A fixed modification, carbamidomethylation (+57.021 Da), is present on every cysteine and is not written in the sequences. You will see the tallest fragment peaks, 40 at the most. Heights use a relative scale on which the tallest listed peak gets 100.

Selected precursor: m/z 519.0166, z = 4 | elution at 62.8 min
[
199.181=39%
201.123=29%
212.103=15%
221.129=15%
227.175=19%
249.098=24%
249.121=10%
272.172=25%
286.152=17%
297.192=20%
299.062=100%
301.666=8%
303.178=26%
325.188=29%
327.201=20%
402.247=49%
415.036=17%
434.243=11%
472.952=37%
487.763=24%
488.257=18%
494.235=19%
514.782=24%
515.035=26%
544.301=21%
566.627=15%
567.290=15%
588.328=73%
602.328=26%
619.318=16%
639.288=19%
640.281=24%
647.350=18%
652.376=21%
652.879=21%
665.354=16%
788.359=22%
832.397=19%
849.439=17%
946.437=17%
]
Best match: IIPGGIYNADLNDEWVQR [90%]
Modifications: none | Monoisotopic mass: 2072.0327 Da | Source protein: Cystatin-SN (CST1, P01037) | Position in protein: 29-46 | Neutral mass: 2072.037 Da
Peak labels: 199.18 [a2] | 212.10 [internal PGG] | 227.18 [b2] | 286.15 [y2-NH3] | 303.18 [y2] | 325.19 [internal IPGG] | 402.25 [y3] | 588.33 [y4] | 832.40 [y6] | 946.44 [y7]

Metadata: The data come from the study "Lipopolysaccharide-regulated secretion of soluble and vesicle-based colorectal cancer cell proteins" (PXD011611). Sample: Homo sapiens. Conditions of this sample: health: colorectal cancer. Protein digestion was performed with trypsin. How were the spectra acquired? On Q Exactive, using HCD.